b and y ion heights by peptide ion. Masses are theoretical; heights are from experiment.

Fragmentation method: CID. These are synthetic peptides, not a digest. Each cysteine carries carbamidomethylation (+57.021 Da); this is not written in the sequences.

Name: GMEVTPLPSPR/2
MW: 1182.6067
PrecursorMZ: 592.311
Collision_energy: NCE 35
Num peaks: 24
175.12 1 y1
189.07 3 b2
272.17 2 y2
285.17 1 y5^2+
318.11 10 b3
333.70 1 y6^2+
359.20 1 y3
384.22 1 y7^2+
417.18 13 b4
433.76 1 y8^2+
456.26 24 y4
498.28 8 y9^2+
518.23 57 b5
563.80 1 y10^2+
569.34 2 y5
615.28 1 b6
666.39 100 y6
728.36 20 b7
767.44 45 y7
825.42 1 b8
866.51 13 y8
912.45 3 b9
995.55 2 y9
1009.50 1 b10

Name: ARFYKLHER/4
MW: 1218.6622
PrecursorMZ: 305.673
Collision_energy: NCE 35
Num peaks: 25
152.58 1 y2^2+
175.12 54 y1
188.11 1 b3^2+
221.11 13 y3^2+
222.80 9 b5^3+
228.14 100 y5^3+
228.15 100 b2
277.66 31 y4^2+
282.49 15 y6^3+
304.16 1 y2
306.18 85 b7^3+
331.52 49 y7^3+
333.69 24 b5^2+
341.70 66 y5^2+
349.19 8 b8^3+
375.21 21 b3
383.55 48 y8^3+
390.23 4 b6^2+
423.24 18 y6^2+
441.22 15 y3
458.76 13 b7^2+
496.77 17 y7^2+
538.28 6 b4
554.30 10 y4
682.40 1 y5

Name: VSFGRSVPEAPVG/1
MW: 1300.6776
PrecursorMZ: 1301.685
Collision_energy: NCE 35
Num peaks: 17
391.20 1 b4
472.24 1 y5
547.30 8 b5
569.29 10 y6
634.33 7 b6
668.36 1 y7
733.40 11 b7
755.39 1 y8
830.45 3 b8
911.49 3 y9
959.49 100 b9
968.52 5 y10
1030.53 14 b10
1115.58 7 y11
1127.58 1 b11
1202.62 2 y12
1226.65 9 b12

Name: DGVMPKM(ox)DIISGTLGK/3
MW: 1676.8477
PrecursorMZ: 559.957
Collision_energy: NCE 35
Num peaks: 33
159.11 1 y3^2+
173.06 1 b2
204.13 5 y2
209.64 1 y4^2+
238.15 1 y5^2+
272.12 17 b3
281.66 1 y6^2+
317.22 4 y3
338.21 13 y7^2+
388.18 1 b7^2+
394.75 2 y8^2+
403.16 15 b4
418.27 4 y4
445.69 4 b8^2+
452.26 3 y9^2+
475.29 27 y5
500.22 2 b5
502.23 100 b9^2+
562.32 1 y6
602.29 31 b11^2+
630.80 2 b12^2+
638.35 28 y12^2+
675.40 80 y7
703.87 55 y13^2+
753.41 5 y14^2+
766.38 3 b15^2+
775.35 2 b7
788.49 1 y8
890.37 7 b8
903.51 2 y9
1003.46 17 b9
1050.55 1 y10
1116.54 1 b10

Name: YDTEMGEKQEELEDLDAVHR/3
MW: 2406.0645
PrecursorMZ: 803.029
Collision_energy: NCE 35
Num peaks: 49
279.10 5 b2
299.16 1 y5^2+
312.18 9 y2
355.70 3 y6^2+
380.15 4 b3
411.25 12 y3
413.21 6 y7^2+
482.28 34 y4
509.19 7 b4
534.28 8 y9^2+
541.73 1 b9^2+
597.31 59 y5
606.25 4 b10^2+
640.23 6 b5
663.32 4 y11^2+
670.77 25 b11^2+
697.25 3 b6
710.39 100 y6
727.31 16 b12^2+
727.35 16 y12^2+
791.40 19 y13^2+
791.83 20 b13^2+
825.42 41 y7
826.29 28 b7
849.35 24 b14^2+
855.92 6 y14^2+
884.43 52 y15^2+
905.89 5 b15^2+
949.95 39 y16^2+
954.39 44 b8
954.46 44 y8
963.40 14 b16^2+
998.92 7 b17^2+
1014.47 14 y17^2+
1048.45 4 b18^2+
1064.99 13 y18^2+
1067.55 16 y9
1082.45 5 b9
1116.98 21 b19^2+
1196.59 4 y10
1211.49 6 b10
1325.63 2 y11
1340.53 11 b11
1453.62 5 b12
1453.69 5 y12
1582.66 2 b13
1697.68 2 b14
1810.77 1 b15
1925.80 1 b16

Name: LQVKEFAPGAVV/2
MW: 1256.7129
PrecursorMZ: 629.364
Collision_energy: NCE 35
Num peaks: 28
217.15 9 y2
242.15 8 b2
288.19 1 y3
341.22 6 b3
345.21 1 y4
373.22 1 b6^2+
408.73 1 b7^2+
442.27 83 y5
457.26 2 b8^2+
459.26 1 y9^2+
469.31 3 b4
485.77 2 b9^2+
508.79 1 y10^2+
513.30 29 y6
521.29 56 b10^2+
570.82 92 b11^2+
598.36 7 b5
660.37 2 y7
745.42 23 b6
789.41 4 y8
816.46 100 b7
913.51 3 b8
917.51 8 y9
970.54 1 b9
1016.58 13 y10
1041.57 33 b10
1140.64 2 b11
1144.64 1 y11

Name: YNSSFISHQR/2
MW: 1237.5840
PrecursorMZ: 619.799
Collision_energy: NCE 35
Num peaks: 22
175.12 1 y1
278.11 19 b2
303.18 21 y2
365.15 9 b3
394.21 5 y6^2+
437.73 8 y7^2+
440.24 23 y3
452.18 3 b4
481.25 42 y8^2+
527.27 100 y4
532.74 2 b9^2+
538.27 33 y9^2+
599.25 5 b5
640.35 51 y5
712.33 4 b6
787.42 43 y6
799.36 2 b7
874.45 39 y7
936.42 14 b8
961.48 46 y8
1064.48 14 b9
1075.53 3 y9

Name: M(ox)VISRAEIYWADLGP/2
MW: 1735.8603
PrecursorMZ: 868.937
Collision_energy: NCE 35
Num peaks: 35
286.18 2 y3
360.20 1 b3
401.20 4 y4
402.21 1 b7^2+
447.23 1 b4
472.24 7 y5
540.28 2 b9^2+
603.33 3 b5
633.32 10 b10^2+
645.83 1 y11^2+
658.32 20 y6
668.84 9 b11^2+
674.37 3 b6
689.34 1 y12^2+
726.35 84 b12^2+
745.89 5 y13^2+
782.90 54 b13^2+
795.42 1 y14^2+
803.41 14 b7
811.41 100 b14^2+
821.38 34 y7
916.49 63 b8
934.47 4 y8
1063.51 1 y9
1079.56 44 b9
1134.55 1 y10
1265.63 27 b10
1290.65 1 y11
1336.67 14 b11
1377.68 1 y12
1451.70 9 b12
1490.76 1 y13
1564.78 7 b13
1589.83 1 y14
1621.80 2 b14

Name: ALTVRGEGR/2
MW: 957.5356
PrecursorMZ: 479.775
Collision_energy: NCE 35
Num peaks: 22
175.12 8 y1
185.13 7 b2
232.14 77 y2
271.18 1 b5^2+
286.18 6 b3
287.66 2 y5^2+
337.19 3 y6^2+
361.18 6 y3
364.21 3 b7^2+
385.24 3 b4
387.71 11 y7^2+
392.72 4 b8^2+
418.20 24 y4
444.26 7 y8^2+
541.35 13 b5
574.31 4 y5
598.37 6 b6
673.37 1 y6
727.41 100 b7
774.42 3 y7
784.43 12 b8
887.51 1 y8

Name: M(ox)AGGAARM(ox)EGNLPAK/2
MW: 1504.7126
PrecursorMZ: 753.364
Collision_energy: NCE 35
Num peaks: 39
218.15 2 y2
276.10 2 b3
315.20 65 y3
316.15 9 b7^2+
333.12 2 b4
404.16 1 b5
428.29 12 y4
438.22 3 y8^2+
454.19 3 b9^2+
475.20 5 b6
482.70 4 b10^2+
516.27 3 y9^2+
539.72 13 b11^2+
542.33 3 y5
551.79 4 y10^2+
587.31 11 y11^2+
596.27 26 b12^2+
599.35 28 y6
615.82 13 y12^2+
631.30 17 b7
644.33 34 y13^2+
644.79 34 b13^2+
679.85 8 y14^2+
680.31 18 b14^2+
728.39 5 y7
778.33 4 b8
875.43 3 y8
907.38 25 b9
964.40 6 b10
1031.53 3 y9
1078.44 13 b11
1102.57 5 y10
1173.60 4 y11
1191.52 100 b12
1230.63 4 y12
1287.65 2 y13
1288.58 1 b13
1358.68 1 y14
1359.61 12 b14

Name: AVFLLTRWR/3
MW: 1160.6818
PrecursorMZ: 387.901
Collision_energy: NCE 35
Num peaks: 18
171.11 10 b2
175.12 1 y1
181.10 1 y2^2+
259.15 1 y3^2+
309.68 1 y4^2+
318.18 1 b3
361.20 1 y2
366.22 2 y5^2+
401.25 1 b7^2+
422.76 4 y6^2+
431.27 1 b4
494.29 1 b8^2+
496.30 100 y7^2+
517.30 1 y3
544.35 1 b5
545.83 2 y8^2+
618.35 1 y4
645.40 1 b6

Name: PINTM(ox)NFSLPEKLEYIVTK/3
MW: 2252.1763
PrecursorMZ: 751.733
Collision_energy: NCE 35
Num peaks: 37
230.66 3 y4^2+
248.16 10 y2
312.19 4 y5^2+
325.19 7 b3
347.23 11 y3
426.23 8 b4
433.26 2 y7^2+
460.31 9 y4
497.30 15 y8^2+
573.27 16 b5
610.35 100 y10^2+
623.38 23 y5
687.31 31 b6
694.85 37 b12^2+
710.41 42 y12^2+
783.94 25 y13^2+
815.91 26 b14^2+
834.38 20 b7
865.50 39 y7
897.44 30 b15^2+
914.48 34 y15^2+
921.41 24 b8
953.98 21 b16^2+
965.01 43 y16^2+
993.60 16 y8
1003.52 15 b17^2+
1034.50 26 b9
1054.04 19 b18^2+
1122.64 6 y9
1131.55 4 b10
1219.69 38 y10
1260.59 9 b11
1332.78 1 y11
1388.69 1 b12
1419.81 2 y12
1566.88 3 y13
1793.88 1 b15